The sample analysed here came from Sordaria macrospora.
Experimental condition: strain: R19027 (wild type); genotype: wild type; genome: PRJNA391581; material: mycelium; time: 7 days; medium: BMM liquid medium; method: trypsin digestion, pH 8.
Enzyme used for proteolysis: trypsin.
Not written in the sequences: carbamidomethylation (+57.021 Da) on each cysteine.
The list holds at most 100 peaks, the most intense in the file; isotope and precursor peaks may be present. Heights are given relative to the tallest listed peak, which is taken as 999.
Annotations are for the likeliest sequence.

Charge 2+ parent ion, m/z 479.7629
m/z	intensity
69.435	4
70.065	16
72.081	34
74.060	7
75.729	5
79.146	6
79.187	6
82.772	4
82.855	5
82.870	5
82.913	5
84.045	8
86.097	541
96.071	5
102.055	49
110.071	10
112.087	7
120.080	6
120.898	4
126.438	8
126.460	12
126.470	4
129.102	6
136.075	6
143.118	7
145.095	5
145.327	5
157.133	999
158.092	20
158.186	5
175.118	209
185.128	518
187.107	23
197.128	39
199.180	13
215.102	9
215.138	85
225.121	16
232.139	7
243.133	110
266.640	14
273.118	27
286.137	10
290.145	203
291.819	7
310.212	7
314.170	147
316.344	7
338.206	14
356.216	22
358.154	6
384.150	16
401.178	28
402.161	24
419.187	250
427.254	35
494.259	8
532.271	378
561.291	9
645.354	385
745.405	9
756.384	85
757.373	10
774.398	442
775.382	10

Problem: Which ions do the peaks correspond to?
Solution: 175.118: y(1) +R, 290.145: y(2) +D, 419.187: y(3) +E, 532.271: y(4) +I, 266.640: y(4)(2+), 645.354: y(5) +L, 774.398: y(6) +E, 185.128: b(2) +AL, 314.170: b(3) +E, 427.254: b(4) +L, 158.092: y(1)-17, 273.118: y(2)-17, 401.178: y(3)-18, 402.161: y(3)-17, 756.384: y(6)-18, 757.373: y(6)-17, 157.133: a(2), 215.138: internal LE-28, 225.121: internal LE-18, 243.133: internal LE, 338.206: internal LEL-18, 356.216: internal LEL, 84.045: imm. E-18, 86.097: imm. L/I, 102.055: imm. E, 112.087: imm. R-17

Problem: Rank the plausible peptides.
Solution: ALELIEDR 99%

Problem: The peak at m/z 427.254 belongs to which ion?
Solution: m/z 427.254 is assigned as b(4), that is, the first 4 residues (ALEL), charge 1+.

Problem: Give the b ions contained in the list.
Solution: b2, b3 and b4.